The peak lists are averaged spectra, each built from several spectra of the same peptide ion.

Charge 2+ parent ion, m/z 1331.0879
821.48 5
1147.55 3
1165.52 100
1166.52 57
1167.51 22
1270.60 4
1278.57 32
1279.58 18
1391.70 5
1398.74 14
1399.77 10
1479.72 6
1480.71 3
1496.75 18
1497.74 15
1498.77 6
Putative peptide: AIVQPTYNS(+79.97)SEILPSC(+57.02)SPSGC(+57.02)ASR
Estimated confidence: 25%
Other possibilities: AIVQPTYNSS(+79.97)EILPSC(+57.02)SPSGC(+57.02)ASR, 20%; AIVQPT(+79.97)YNSSEILPSC(+57.02)SPSGC(+57.02)ASR, 10%; something unlisted, 45%
The fragments leave the site open.
Matched peaks, taking the likeliest candidate: y8 821.48; y11-H2O 1147.55; y11 1165.52; y11 13C 1166.52; b11 1270.60; y12 1278.57; y12 13C 1279.58; y13 1391.70; b13-H3PO4 1398.74; b13-H3PO4 13C 1399.77; b13-NH3 1479.72; b13-NH3 13C 1480.71; b13 1496.75; b13 13C 1497.74

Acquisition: organism=Plasmodium falciparum. These are CID spectra. Fragment tolerance: 0.5 m/z.